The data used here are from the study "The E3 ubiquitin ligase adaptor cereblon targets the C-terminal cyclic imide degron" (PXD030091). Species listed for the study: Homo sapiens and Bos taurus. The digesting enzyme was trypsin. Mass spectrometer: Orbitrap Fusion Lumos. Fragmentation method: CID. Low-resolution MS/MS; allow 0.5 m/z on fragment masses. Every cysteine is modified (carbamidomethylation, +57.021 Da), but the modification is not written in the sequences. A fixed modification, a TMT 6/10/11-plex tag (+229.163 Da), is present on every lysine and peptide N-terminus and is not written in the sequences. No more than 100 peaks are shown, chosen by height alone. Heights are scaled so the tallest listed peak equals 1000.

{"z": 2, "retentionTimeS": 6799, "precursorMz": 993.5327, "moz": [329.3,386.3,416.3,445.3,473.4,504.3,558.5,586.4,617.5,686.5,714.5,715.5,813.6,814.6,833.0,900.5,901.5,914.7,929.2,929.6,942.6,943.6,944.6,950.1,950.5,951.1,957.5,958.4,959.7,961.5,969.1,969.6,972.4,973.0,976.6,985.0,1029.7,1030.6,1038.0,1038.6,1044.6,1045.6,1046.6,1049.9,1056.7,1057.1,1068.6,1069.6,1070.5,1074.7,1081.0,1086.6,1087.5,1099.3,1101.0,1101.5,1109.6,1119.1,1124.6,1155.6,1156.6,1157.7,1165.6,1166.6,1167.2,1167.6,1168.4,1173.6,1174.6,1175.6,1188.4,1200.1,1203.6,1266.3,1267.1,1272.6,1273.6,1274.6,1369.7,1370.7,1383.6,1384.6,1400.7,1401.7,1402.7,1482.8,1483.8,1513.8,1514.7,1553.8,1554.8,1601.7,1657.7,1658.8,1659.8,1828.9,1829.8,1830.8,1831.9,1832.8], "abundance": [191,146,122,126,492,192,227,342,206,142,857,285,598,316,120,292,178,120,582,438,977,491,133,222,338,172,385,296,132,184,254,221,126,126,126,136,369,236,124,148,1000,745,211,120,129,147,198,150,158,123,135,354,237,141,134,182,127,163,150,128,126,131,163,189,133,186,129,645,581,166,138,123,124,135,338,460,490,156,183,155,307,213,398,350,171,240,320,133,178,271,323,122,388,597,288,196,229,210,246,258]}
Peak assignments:
mz,ion
504.3,y4
617.5,y5 +L
900.5,y7 +PW
957.5,y8 +G
1044.6,y9 +S
1173.6,y10 +E
1272.6,y11 +V
1400.7,y12 +Q
1513.8,y13 +I
1657.7,y15 +GS
329.3,b1 +V
386.3,b2 +G
473.4,b3 +S
586.4,b4 +I
714.5,b5 +Q
813.6,b6 +V
942.6,b7 +E
1029.7,b8 +S
1086.6,b9 +G
1369.7,b11 +PW
1482.8,b12 +L
1553.8,b13 +A
1155.6,y10-H2O
1068.6,b9-H2O
1166.6,b10-NH3
445.3,a3
558.5,a4
686.5,a5
914.7,a7
715.5,b5 13C
814.6,b6 13C
901.5,y7 13C
943.6,b7 13C
958.4,y8 13C
1030.6,b8 13C
1045.6,y9 13C
1087.5,b9 13C
1174.6,y10 13C
1370.7,b11 13C
1401.7,y12 13C
1554.8,b13 13C
Interpretation: VGSIQVESGPWLAFE[-18.0106]R
P(correct): 80%